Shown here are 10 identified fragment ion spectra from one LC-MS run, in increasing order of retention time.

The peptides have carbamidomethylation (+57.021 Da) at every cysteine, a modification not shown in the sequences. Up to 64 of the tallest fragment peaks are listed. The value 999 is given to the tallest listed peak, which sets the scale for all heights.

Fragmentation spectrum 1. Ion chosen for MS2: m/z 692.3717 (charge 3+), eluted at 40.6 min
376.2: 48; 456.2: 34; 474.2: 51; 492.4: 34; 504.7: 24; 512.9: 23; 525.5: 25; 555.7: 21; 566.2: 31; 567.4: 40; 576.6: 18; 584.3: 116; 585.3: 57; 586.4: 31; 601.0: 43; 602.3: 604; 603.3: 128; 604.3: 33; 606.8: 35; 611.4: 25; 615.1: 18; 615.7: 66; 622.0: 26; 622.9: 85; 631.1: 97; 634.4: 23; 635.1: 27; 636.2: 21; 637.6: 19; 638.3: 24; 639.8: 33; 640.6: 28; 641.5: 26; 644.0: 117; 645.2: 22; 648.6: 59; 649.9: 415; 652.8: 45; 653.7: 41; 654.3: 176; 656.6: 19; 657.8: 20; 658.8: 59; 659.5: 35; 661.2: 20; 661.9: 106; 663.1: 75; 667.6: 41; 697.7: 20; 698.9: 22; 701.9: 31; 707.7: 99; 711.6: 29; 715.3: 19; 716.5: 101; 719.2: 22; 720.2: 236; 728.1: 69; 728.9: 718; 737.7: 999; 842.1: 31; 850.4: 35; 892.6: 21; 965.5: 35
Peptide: DAKRLIGRRYEDPETQK (confidence 0.99)
Theoretical neutral mass: 2074.0919 Da
Fragment assignments:
376.2: 48 y3; 456.2: 34 ?; 474.2: 51 ?; 492.4: 34 ?; 504.7: 24 ?; 512.9: 23 ?; 525.5: 25 ?; 555.7: 21 ?; 566.2: 31 ?; 567.4: 40 ?; 576.6: 18 ?; 584.3: 116 b5; 585.3: 57 ?; 586.4: 31 ?; 601.0: 43 ?; 602.3: 604 y5; 603.3: 128 y5 13C; 604.3: 33 ?; 606.8: 35 ?; 611.4: 25 ?; 615.1: 18 ?; 615.7: 66 ?; 622.0: 26 ?; 622.9: 85 ?; 631.1: 97 ?; 634.4: 23 ?; 635.1: 27 ?; 636.2: 21 ?; 637.6: 19 ?; 638.3: 24 ?; 639.8: 33 ?; 640.6: 28 ?; 641.5: 26 ?; 644.0: 117 b16 3+; 645.2: 22 ?; 648.6: 59 ?; 649.9: 415 ?; 652.8: 45 ?; 653.7: 41 ?; 654.3: 176 y16 3+; 656.6: 19 ?; 657.8: 20 ?; 658.8: 59 ?; 659.5: 35 ?; 661.2: 20 ?; 661.9: 106 ?; 663.1: 75 ?; 667.6: 41 ?; 697.7: 20 ?; 698.9: 22 ?; 701.9: 31 ?; 707.7: 99 ?; 711.6: 29 ?; 715.3: 19 ?; 716.5: 101 ?; 719.2: 22 ?; 720.2: 236 ?; 728.1: 69 ?; 728.9: 718 ?; 737.7: 999 b12 2+; 842.1: 31 ?; 850.4: 35 ?; 892.6: 21 ?; 965.5: 35 ?

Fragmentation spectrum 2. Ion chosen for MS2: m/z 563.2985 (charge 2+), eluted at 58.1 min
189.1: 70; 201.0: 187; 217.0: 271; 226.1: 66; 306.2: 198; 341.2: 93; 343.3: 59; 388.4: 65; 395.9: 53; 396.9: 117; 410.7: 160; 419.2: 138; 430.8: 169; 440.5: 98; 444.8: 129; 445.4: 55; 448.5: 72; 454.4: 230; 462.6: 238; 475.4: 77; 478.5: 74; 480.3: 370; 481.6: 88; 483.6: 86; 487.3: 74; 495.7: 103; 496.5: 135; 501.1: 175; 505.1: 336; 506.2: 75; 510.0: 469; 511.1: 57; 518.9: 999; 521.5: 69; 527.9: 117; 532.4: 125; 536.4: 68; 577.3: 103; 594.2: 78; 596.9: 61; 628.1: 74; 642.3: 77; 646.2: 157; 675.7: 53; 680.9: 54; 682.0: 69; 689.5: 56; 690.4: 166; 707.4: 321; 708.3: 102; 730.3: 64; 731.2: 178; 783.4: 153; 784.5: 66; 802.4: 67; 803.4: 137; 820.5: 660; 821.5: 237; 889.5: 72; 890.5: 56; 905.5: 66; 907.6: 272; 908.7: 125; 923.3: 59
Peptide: DKVHNILSEA (confidence 0.99)
Theoretical neutral mass: 1124.5826 Da
Fragment assignments:
189.1: 70 ?; 201.0: 187 ?; 217.0: 271 ?; 226.1: 66 b2-H2O; 306.2: 198 y3; 341.2: 93 ?; 343.3: 59 b3; 388.4: 65 ?; 395.9: 53 ?; 396.9: 117 ?; 410.7: 160 b7 2+; 419.2: 138 y4; 430.8: 169 ?; 440.5: 98 ?; 444.8: 129 ?; 445.4: 55 ?; 448.5: 72 ?; 454.4: 230 b8 2+; 462.6: 238 ?; 475.4: 77 ?; 478.5: 74 ?; 480.3: 370 b4; 481.6: 88 ?; 483.6: 86 ?; 487.3: 74 ?; 495.7: 103 ?; 496.5: 135 ?; 501.1: 175 ?; 505.1: 336 ?; 506.2: 75 ?; 510.0: 469 ?; 511.1: 57 ?; 518.9: 999 b9 2+; 521.5: 69 ?; 527.9: 117 ?; 532.4: 125 y5; 536.4: 68 ?; 577.3: 103 b5-NH3; 594.2: 78 b5; 596.9: 61 ?; 628.1: 74 ?; 642.3: 77 ?; 646.2: 157 ?; 675.7: 53 ?; 680.9: 54 ?; 682.0: 69 ?; 689.5: 56 b6-H2O; 690.4: 166 b6-NH3; 707.4: 321 b6; 708.3: 102 b6 13C; 730.3: 64 ?; 731.2: 178 ?; 783.4: 153 y7; 784.5: 66 y7 13C; 802.4: 67 b7-H2O; 803.4: 137 b7-NH3; 820.5: 660 b7; 821.5: 237 b7 13C; 889.5: 72 b8-H2O; 890.5: 56 ?; 905.5: 66 ?; 907.6: 272 b8; 908.7: 125 b8 13C; 923.3: 59 ?

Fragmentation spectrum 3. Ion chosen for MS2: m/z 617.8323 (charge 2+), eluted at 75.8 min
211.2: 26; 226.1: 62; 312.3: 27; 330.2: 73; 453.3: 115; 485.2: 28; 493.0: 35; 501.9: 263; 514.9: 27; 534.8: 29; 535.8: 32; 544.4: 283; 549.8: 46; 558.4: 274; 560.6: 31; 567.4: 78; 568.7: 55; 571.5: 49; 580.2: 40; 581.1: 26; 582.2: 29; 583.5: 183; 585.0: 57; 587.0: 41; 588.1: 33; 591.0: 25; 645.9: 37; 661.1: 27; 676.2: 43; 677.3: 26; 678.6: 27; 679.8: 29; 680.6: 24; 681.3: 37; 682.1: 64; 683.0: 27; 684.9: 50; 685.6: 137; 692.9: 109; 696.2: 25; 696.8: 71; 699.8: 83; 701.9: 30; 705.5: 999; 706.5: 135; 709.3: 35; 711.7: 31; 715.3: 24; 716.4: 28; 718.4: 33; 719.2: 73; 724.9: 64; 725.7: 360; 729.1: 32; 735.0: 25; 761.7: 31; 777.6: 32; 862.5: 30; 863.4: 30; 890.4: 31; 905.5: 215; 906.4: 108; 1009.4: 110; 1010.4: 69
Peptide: PQFFRTQPLT (confidence 0.99)
Theoretical neutral mass: 1233.6506 Da
Fragment assignments:
211.2: 26 ?; 226.1: 62 b2; 312.3: 27 ?; 330.2: 73 y3; 453.3: 115 b7 2+; 485.2: 28 ?; 493.0: 35 ?; 501.9: 263 b8 2+; 514.9: 27 ?; 534.8: 29 ?; 535.8: 32 ?; 544.4: 283 ?; 549.8: 46 ?; 558.4: 274 b9 2+; 560.6: 31 ?; 567.4: 78 ?; 568.7: 55 ?; 571.5: 49 ?; 580.2: 40 ?; 581.1: 26 ?; 582.2: 29 ?; 583.5: 183 ?; 585.0: 57 ?; 587.0: 41 ?; 588.1: 33 ?; 591.0: 25 ?; 645.9: 37 ?; 661.1: 27 ?; 676.2: 43 b5; 677.3: 26 ?; 678.6: 27 ?; 679.8: 29 ?; 680.6: 24 ?; 681.3: 37 ?; 682.1: 64 ?; 683.0: 27 ?; 684.9: 50 ?; 685.6: 137 ?; 692.9: 109 ?; 696.2: 25 ?; 696.8: 71 ?; 699.8: 83 ?; 701.9: 30 ?; 705.5: 999 ?; 706.5: 135 ?; 709.3: 35 ?; 711.7: 31 ?; 715.3: 24 y6; 716.4: 28 ?; 718.4: 33 ?; 719.2: 73 ?; 724.9: 64 ?; 725.7: 360 ?; 729.1: 32 ?; 735.0: 25 ?; 761.7: 31 ?; 777.6: 32 ?; 862.5: 30 y7; 863.4: 30 ?; 890.4: 31 ?; 905.5: 215 b7; 906.4: 108 b7 13C; 1009.4: 110 y8; 1010.4: 69 y8 13C

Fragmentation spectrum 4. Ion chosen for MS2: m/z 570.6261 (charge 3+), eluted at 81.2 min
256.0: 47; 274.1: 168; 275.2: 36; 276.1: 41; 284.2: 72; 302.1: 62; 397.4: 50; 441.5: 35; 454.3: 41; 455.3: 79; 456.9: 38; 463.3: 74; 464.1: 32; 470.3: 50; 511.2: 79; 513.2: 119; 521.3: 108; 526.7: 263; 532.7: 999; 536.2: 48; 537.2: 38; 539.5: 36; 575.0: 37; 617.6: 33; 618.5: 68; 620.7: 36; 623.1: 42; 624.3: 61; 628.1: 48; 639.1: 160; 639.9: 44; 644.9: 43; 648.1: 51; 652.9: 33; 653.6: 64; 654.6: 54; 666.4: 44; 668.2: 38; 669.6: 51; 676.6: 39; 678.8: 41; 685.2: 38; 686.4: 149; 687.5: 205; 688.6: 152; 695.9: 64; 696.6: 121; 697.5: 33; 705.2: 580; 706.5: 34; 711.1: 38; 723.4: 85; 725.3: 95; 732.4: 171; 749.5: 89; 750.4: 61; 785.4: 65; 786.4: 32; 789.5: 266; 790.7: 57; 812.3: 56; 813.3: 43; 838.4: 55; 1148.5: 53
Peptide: DWPREKLVDYFKN (confidence 0.99)
Theoretical neutral mass: 1708.8573 Da
Fragment assignments:
256.0: 47 ?; 274.1: 168 a2; 275.2: 36 ?; 276.1: 41 ?; 284.2: 72 ?; 302.1: 62 b2; 397.4: 50 ?; 441.5: 35 ?; 454.3: 41 ?; 455.3: 79 ?; 456.9: 38 ?; 463.3: 74 b7 2+; 464.1: 32 ?; 470.3: 50 ?; 511.2: 79 ?; 513.2: 119 b8 2+; 521.3: 108 ?; 526.7: 263 ?; 532.7: 999 y12 3+; 536.2: 48 ?; 537.2: 38 ?; 539.5: 36 ?; 575.0: 37 ?; 617.6: 33 ?; 618.5: 68 ?; 620.7: 36 ?; 623.1: 42 ?; 624.3: 61 ?; 628.1: 48 ?; 639.1: 160 ?; 639.9: 44 ?; 644.9: 43 ?; 648.1: 51 ?; 652.9: 33 ?; 653.6: 64 ?; 654.6: 54 ?; 666.4: 44 b5-H2O; 668.2: 38 ?; 669.6: 51 ?; 676.6: 39 ?; 678.8: 41 ?; 685.2: 38 ?; 686.4: 149 y5; 687.5: 205 ?; 688.6: 152 ?; 695.9: 64 ?; 696.6: 121 ?; 697.5: 33 ?; 705.2: 580 y11 2+; 706.5: 34 ?; 711.1: 38 ?; 723.4: 85 ?; 725.3: 95 b11 2+; 732.4: 171 ?; 749.5: 89 ?; 750.4: 61 ?; 785.4: 65 y6; 786.4: 32 y6 13C; 789.5: 266 b12 2+; 790.7: 57 ?; 812.3: 56 b6; 813.3: 43 ?; 838.4: 55 ?; 1148.5: 53 ?

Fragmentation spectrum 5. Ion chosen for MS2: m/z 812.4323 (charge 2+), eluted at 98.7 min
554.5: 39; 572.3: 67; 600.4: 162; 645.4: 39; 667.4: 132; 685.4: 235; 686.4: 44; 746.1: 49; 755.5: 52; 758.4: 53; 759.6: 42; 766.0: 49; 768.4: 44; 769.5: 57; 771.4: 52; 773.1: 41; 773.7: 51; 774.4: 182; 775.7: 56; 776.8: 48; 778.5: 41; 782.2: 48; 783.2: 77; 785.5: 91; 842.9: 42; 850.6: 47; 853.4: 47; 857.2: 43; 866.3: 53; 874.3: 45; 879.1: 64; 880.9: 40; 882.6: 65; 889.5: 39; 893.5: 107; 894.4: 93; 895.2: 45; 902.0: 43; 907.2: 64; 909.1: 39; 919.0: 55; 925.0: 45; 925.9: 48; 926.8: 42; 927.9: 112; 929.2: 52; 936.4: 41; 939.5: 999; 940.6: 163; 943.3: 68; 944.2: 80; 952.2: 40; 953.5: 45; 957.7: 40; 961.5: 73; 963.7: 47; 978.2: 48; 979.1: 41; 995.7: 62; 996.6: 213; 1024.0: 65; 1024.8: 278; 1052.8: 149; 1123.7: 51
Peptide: DGSIQAIPEIPQDLK (confidence 0.90)
Theoretical neutral mass: 1622.8516 Da
Fragment assignments:
554.5: 39 ?; 572.3: 67 b6; 600.4: 162 y5; 645.4: 39 ?; 667.4: 132 b7-H2O; 685.4: 235 b7; 686.4: 44 b7 13C; 746.1: 49 ?; 755.5: 52 ?; 758.4: 53 ?; 759.6: 42 ?; 766.0: 49 ?; 768.4: 44 ?; 769.5: 57 ?; 771.4: 52 ?; 773.1: 41 ?; 773.7: 51 ?; 774.4: 182 ?; 775.7: 56 ?; 776.8: 48 ?; 778.5: 41 ?; 782.2: 48 ?; 783.2: 77 ?; 785.5: 91 ?; 842.9: 42 ?; 850.6: 47 ?; 853.4: 47 ?; 857.2: 43 ?; 866.3: 53 ?; 874.3: 45 ?; 879.1: 64 ?; 880.9: 40 ?; 882.6: 65 ?; 889.5: 39 ?; 893.5: 107 b9-H2O; 894.4: 93 ?; 895.2: 45 ?; 902.0: 43 ?; 907.2: 64 ?; 909.1: 39 ?; 919.0: 55 ?; 925.0: 45 ?; 925.9: 48 ?; 926.8: 42 ?; 927.9: 112 ?; 929.2: 52 ?; 936.4: 41 ?; 939.5: 999 y8; 940.6: 163 y8 13C; 943.3: 68 ?; 944.2: 80 ?; 952.2: 40 ?; 953.5: 45 ?; 957.7: 40 ?; 961.5: 73 ?; 963.7: 47 ?; 978.2: 48 ?; 979.1: 41 ?; 995.7: 62 ?; 996.6: 213 a10; 1024.0: 65 ?; 1024.8: 278 ?; 1052.8: 149 y9; 1123.7: 51 y10

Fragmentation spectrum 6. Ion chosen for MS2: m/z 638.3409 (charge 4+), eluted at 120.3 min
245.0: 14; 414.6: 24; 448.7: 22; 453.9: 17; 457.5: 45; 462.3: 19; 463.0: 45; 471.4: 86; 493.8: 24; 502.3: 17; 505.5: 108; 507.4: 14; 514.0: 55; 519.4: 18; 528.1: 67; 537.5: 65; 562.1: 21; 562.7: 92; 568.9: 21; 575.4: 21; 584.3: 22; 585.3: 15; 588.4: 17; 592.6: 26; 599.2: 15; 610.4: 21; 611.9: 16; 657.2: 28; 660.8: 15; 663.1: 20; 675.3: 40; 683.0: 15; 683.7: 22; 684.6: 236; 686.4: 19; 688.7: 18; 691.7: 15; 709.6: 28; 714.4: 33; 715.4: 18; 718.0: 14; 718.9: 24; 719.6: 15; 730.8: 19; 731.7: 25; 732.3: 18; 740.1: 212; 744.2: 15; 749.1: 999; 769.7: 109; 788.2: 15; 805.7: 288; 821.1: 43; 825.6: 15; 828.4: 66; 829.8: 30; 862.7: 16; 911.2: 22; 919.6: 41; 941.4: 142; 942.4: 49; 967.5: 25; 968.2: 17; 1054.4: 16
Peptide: DELRSLNLIEEDGGALLIDLSKH (confidence 0.99)
Theoretical neutral mass: 2549.3337 Da
Fragment assignments:
245.0: 14 ?; 414.6: 24 b7 2+; 448.7: 22 ?; 453.9: 17 ?; 457.5: 45 ?; 462.3: 19 ?; 463.0: 45 ?; 471.4: 86 b8 2+; 493.8: 24 ?; 502.3: 17 ?; 505.5: 108 y9 2+; 507.4: 14 ?; 514.0: 55 ?; 519.4: 18 ?; 528.1: 67 ?; 537.5: 65 ?; 562.1: 21 ?; 562.7: 92 y11 2+; 568.9: 21 ?; 575.4: 21 ?; 584.3: 22 b5-NH3; 585.3: 15 ?; 588.4: 17 ?; 592.6: 26 ?; 599.2: 15 ?; 610.4: 21 ?; 611.9: 16 ?; 657.2: 28 ?; 660.8: 15 ?; 663.1: 20 ?; 675.3: 40 ?; 683.0: 15 ?; 683.7: 22 ?; 684.6: 236 y13 2+; 686.4: 19 ?; 688.7: 18 ?; 691.7: 15 ?; 709.6: 28 ?; 714.4: 33 ?; 715.4: 18 ?; 718.0: 14 ?; 718.9: 24 ?; 719.6: 15 ?; 730.8: 19 ?; 731.7: 25 ?; 732.3: 18 ?; 740.1: 212 y14-H2O 2+; 744.2: 15 ?; 749.1: 999 y14 2+; 769.7: 109 y21 3+; 788.2: 15 ?; 805.7: 288 y15 2+; 821.1: 43 ?; 825.6: 15 ?; 828.4: 66 b7; 829.8: 30 ?; 862.7: 16 ?; 911.2: 22 ?; 919.6: 41 ?; 941.4: 142 b8; 942.4: 49 b8 13C; 967.5: 25 ?; 968.2: 17 ?; 1054.4: 16 ?

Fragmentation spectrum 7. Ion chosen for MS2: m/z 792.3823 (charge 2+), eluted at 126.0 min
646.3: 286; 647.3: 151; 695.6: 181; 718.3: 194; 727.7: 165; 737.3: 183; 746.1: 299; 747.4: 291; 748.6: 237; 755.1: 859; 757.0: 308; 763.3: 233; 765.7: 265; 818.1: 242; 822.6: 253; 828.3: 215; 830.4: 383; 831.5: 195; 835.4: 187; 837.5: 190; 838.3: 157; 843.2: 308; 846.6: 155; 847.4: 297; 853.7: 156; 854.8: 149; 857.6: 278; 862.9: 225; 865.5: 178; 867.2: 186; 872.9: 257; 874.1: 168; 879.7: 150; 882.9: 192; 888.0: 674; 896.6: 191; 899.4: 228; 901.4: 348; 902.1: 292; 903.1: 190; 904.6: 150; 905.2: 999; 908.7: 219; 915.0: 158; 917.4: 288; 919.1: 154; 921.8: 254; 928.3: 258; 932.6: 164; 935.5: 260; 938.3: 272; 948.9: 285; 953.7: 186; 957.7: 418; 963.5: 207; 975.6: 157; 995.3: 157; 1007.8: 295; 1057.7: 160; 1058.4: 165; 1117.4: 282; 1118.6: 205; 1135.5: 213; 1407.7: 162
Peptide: [Acetyl]-SLFGQATTSTVSNATG (confidence 0.90)
Theoretical neutral mass: 1582.7475 Da
Fragment assignments:
646.3: 286 b6; 647.3: 151 b6 13C; 695.6: 181 ?; 718.3: 194 ?; 727.7: 165 ?; 737.3: 183 ?; 746.1: 299 ?; 747.4: 291 b7; 748.6: 237 ?; 755.1: 859 ?; 757.0: 308 ?; 763.3: 233 ?; 765.7: 265 ?; 818.1: 242 ?; 822.6: 253 ?; 828.3: 215 ?; 830.4: 383 b8-H2O; 831.5: 195 b8-H2O 13C; 835.4: 187 ?; 837.5: 190 y9; 838.3: 157 ?; 843.2: 308 ?; 846.6: 155 ?; 847.4: 297 ?; 853.7: 156 ?; 854.8: 149 ?; 857.6: 278 ?; 862.9: 225 ?; 865.5: 178 ?; 867.2: 186 ?; 872.9: 257 ?; 874.1: 168 ?; 879.7: 150 ?; 882.9: 192 ?; 888.0: 674 ?; 896.6: 191 ?; 899.4: 228 ?; 901.4: 348 ?; 902.1: 292 ?; 903.1: 190 ?; 904.6: 150 ?; 905.2: 999 ?; 908.7: 219 ?; 915.0: 158 ?; 917.4: 288 b9-H2O; 919.1: 154 ?; 921.8: 254 ?; 928.3: 258 ?; 932.6: 164 ?; 935.5: 260 b9; 938.3: 272 y10; 948.9: 285 ?; 953.7: 186 ?; 957.7: 418 ?; 963.5: 207 ?; 975.6: 157 ?; 995.3: 157 ?; 1007.8: 295 ?; 1057.7: 160 ?; 1058.4: 165 ?; 1117.4: 282 ?; 1118.6: 205 ?; 1135.5: 213 b11; 1407.7: 162 b14

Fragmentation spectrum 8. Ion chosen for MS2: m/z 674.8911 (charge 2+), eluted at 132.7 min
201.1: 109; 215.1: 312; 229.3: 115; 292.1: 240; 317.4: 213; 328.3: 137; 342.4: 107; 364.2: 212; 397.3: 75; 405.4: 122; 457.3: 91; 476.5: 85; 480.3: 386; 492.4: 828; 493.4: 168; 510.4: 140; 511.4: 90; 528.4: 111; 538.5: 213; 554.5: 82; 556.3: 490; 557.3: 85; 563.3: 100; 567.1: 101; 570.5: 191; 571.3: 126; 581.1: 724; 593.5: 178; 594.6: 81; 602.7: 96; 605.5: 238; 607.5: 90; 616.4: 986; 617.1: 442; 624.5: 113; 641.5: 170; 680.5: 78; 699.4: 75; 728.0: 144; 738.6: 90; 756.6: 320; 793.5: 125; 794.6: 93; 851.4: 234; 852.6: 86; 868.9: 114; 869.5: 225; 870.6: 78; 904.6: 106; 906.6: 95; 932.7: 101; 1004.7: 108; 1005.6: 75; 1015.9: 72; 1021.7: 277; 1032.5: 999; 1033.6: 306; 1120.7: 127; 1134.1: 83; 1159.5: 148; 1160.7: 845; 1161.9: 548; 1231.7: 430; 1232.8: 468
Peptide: DLVDLLSLYKAV (confidence 0.99)
Theoretical neutral mass: 1347.7650 Da
Fragment assignments:
201.1: 109 a2; 215.1: 312 ?; 229.3: 115 b2; 292.1: 240 ?; 317.4: 213 y3; 328.3: 137 b3; 342.4: 107 ?; 364.2: 212 ?; 397.3: 75 y7 2+; 405.4: 122 ?; 457.3: 91 ?; 476.5: 85 ?; 480.3: 386 y4; 492.4: 828 ?; 493.4: 168 ?; 510.4: 140 ?; 511.4: 90 ?; 528.4: 111 a5; 538.5: 213 b5-H2O; 554.5: 82 ?; 556.3: 490 b5; 557.3: 85 b5 13C; 563.3: 100 ?; 567.1: 101 ?; 570.5: 191 ?; 571.3: 126 ?; 581.1: 724 b10 2+; 593.5: 178 y5; 594.6: 81 y5 13C; 602.7: 96 ?; 605.5: 238 ?; 607.5: 90 ?; 616.4: 986 b11 2+; 617.1: 442 ?; 624.5: 113 ?; 641.5: 170 ?; 680.5: 78 y6; 699.4: 75 ?; 728.0: 144 ?; 738.6: 90 ?; 756.6: 320 b7; 793.5: 125 y7; 794.6: 93 ?; 851.4: 234 b8-H2O; 852.6: 86 b8-H2O 13C; 868.9: 114 ?; 869.5: 225 b8; 870.6: 78 b8 13C; 904.6: 106 ?; 906.6: 95 y8; 932.7: 101 ?; 1004.7: 108 y9-NH3 or a9; 1005.6: 75 ?; 1015.9: 72 ?; 1021.7: 277 y9; 1032.5: 999 b9; 1033.6: 306 b9 13C; 1120.7: 127 y10; 1134.1: 83 ?; 1159.5: 148 ?; 1160.7: 845 b10; 1161.9: 548 ?; 1231.7: 430 b11; 1232.8: 468 ?

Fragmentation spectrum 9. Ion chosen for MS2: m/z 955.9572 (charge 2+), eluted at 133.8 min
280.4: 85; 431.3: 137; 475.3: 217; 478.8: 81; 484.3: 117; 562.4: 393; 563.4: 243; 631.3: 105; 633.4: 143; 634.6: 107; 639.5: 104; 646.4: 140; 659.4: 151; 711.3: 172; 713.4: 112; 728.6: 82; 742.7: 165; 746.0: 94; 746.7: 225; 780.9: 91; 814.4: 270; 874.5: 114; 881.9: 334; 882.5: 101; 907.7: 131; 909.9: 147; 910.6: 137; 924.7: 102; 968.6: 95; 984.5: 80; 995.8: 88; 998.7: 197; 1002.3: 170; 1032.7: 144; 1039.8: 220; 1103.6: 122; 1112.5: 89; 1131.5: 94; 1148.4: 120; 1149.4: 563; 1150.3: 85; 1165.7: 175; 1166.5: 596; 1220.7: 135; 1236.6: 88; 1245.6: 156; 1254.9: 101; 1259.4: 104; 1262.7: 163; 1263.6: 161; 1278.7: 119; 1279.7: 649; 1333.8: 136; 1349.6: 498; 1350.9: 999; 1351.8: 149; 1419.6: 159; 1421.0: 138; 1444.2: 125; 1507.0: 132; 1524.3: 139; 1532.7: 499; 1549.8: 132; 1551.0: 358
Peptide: DCIEQNLEYLASIETL (confidence 0.90)
Theoretical neutral mass: 1909.8979 Da
Fragment assignments:
280.4: 85 ?; 431.3: 137 ?; 475.3: 217 y4; 478.8: 81 ?; 484.3: 117 ?; 562.4: 393 y5; 563.4: 243 ?; 631.3: 105 ?; 633.4: 143 y6; 634.6: 107 ?; 639.5: 104 ?; 646.4: 140 b5; 659.4: 151 ?; 711.3: 172 ?; 713.4: 112 ?; 728.6: 82 y7-H2O; 742.7: 165 ?; 746.0: 94 ?; 746.7: 225 y7; 780.9: 91 ?; 814.4: 270 ?; 874.5: 114 ?; 881.9: 334 ?; 882.5: 101 ?; 907.7: 131 ?; 909.9: 147 ?; 910.6: 137 ?; 924.7: 102 ?; 968.6: 95 ?; 984.5: 80 b8-H2O; 995.8: 88 ?; 998.7: 197 ?; 1002.3: 170 b8; 1032.7: 144 ?; 1039.8: 220 ?; 1103.6: 122 ?; 1112.5: 89 ?; 1131.5: 94 ?; 1148.4: 120 ?; 1149.4: 563 ?; 1150.3: 85 ?; 1165.7: 175 b9; 1166.5: 596 ?; 1220.7: 135 ?; 1236.6: 88 ?; 1245.6: 156 ?; 1254.9: 101 ?; 1259.4: 104 ?; 1262.7: 163 ?; 1263.6: 161 ?; 1278.7: 119 b10; 1279.7: 649 ?; 1333.8: 136 ?; 1349.6: 498 b11; 1350.9: 999 ?; 1351.8: 149 ?; 1419.6: 159 b12-NH3; 1421.0: 138 ?; 1444.2: 125 ?; 1507.0: 132 ?; 1524.3: 139 ?; 1532.7: 499 b13-NH3; 1549.8: 132 b13; 1551.0: 358 ?

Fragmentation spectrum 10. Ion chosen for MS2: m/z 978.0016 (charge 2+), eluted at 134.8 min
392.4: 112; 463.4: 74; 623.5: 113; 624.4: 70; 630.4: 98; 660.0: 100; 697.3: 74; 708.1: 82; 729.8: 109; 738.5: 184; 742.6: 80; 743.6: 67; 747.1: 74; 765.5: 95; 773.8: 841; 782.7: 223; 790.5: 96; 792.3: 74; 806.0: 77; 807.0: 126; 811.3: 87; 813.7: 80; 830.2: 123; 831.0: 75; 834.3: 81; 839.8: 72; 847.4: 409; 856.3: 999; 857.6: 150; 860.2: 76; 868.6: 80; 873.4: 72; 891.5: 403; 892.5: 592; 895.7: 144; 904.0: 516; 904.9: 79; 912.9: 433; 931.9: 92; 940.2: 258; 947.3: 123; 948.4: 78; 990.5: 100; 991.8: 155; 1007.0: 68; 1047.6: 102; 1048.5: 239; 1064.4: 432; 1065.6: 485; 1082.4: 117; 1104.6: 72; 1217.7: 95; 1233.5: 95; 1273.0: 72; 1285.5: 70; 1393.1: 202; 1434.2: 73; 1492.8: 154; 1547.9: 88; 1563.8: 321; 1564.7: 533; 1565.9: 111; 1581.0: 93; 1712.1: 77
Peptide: DIFM[Oxidation]SQNLVQQATAFLL (confidence 0.90)
Theoretical neutral mass: 1953.9870 Da
Fragment assignments:
392.4: 112 y3; 463.4: 74 y4; 623.5: 113 ?; 624.4: 70 ?; 630.4: 98 ?; 660.0: 100 ?; 697.3: 74 ?; 708.1: 82 ?; 729.8: 109 ?; 738.5: 184 b6; 742.6: 80 ?; 743.6: 67 ?; 747.1: 74 ?; 765.5: 95 ?; 773.8: 841 ?; 782.7: 223 ?; 790.5: 96 ?; 792.3: 74 ?; 806.0: 77 ?; 807.0: 126 ?; 811.3: 87 ?; 813.7: 80 ?; 830.2: 123 ?; 831.0: 75 ?; 834.3: 81 b7-H2O; 839.8: 72 ?; 847.4: 409 ?; 856.3: 999 ?; 857.6: 150 ?; 860.2: 76 ?; 868.6: 80 ?; 873.4: 72 y8-H2O; 891.5: 403 y8; 892.5: 592 ?; 895.7: 144 ?; 904.0: 516 ?; 904.9: 79 ?; 912.9: 433 ?; 931.9: 92 ?; 940.2: 258 ?; 947.3: 123 ?; 948.4: 78 ?; 990.5: 100 y9; 991.8: 155 ?; 1007.0: 68 ?; 1047.6: 102 b9-NH3; 1048.5: 239 ?; 1064.4: 432 b9; 1065.6: 485 ?; 1082.4: 117 ?; 1104.6: 72 ?; 1217.7: 95 y11; 1233.5: 95 ?; 1273.0: 72 ?; 1285.5: 70 ?; 1393.1: 202 ?; 1434.2: 73 ?; 1492.8: 154 b13; 1547.9: 88 ?; 1563.8: 321 b14; 1564.7: 533 ?; 1565.9: 111 ?; 1581.0: 93 ?; 1712.1: 77 ?

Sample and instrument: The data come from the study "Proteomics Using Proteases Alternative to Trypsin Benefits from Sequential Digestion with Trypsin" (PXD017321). The sample was prepared from Schizosaccharomyces pombe OY26. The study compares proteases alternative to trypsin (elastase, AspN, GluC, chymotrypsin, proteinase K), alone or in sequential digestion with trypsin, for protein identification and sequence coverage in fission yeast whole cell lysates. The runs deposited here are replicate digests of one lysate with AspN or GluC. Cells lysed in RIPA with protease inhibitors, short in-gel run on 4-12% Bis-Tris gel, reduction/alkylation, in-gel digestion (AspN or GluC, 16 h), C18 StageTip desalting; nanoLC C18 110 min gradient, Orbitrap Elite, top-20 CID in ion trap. The digesting enzyme was Asp-N. These are CID spectra acquired on LTQ Orbitrap Elite. Fragments were measured at unit resolution, so match them within 0.5 m/z.